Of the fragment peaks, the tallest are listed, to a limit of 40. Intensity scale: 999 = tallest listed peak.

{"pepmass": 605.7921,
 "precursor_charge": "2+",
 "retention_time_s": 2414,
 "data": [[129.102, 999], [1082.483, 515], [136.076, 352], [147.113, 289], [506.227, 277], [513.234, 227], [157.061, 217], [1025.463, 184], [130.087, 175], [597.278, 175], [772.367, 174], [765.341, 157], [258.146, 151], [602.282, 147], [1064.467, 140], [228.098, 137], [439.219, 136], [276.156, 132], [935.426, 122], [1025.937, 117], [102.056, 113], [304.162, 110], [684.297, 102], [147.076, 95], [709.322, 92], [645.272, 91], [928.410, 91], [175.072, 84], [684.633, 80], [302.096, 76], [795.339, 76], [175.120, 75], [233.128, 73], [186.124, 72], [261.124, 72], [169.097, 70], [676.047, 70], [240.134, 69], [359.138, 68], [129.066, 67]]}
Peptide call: KGPYYYYEK, probability 99%
PTMs: none; Molecular formula: C60H79N11O16; Calculated monoisotopic mass: 1209.5706 Da; Mass error: -0.8 ppm; Share of listed intensity explained: 71%; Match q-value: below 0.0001; Observed mass: 1209.570 Da; Order not fixed by the main ion series: none
Peak labels: 102.056 E immonium; 129.102 y1-H2O+; 130.087 y1-NH3+; 136.076 Y immonium; 147.113 y1+; 169.097 b2-NH3+; 186.124 b2+; 233.128 internal PY-CO; 258.146 y2-H2O+; 261.124 internal PY; 276.156 y2+; 439.219 y3+; 513.234 y7++; 597.278 precursor-NH3++; 602.282 y4+; 765.341 y5+; 772.367 b6+; 928.410 y6+; 935.426 b7+; 1025.463 y7+; 1064.467 b8+; 1082.483 y8+

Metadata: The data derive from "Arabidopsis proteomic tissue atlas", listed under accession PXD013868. The sample is from Arabidopsis thaliana. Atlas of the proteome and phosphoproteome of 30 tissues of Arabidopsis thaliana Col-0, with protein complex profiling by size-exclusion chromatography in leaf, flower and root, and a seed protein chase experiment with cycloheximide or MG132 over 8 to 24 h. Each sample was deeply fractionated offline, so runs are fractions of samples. Sample details: strain: Columbia-0; genotype: wild type. The digest was prepared with trypsin. The measurements used Q Exactive HF as the mass spectrometer and HCD for fragmentation.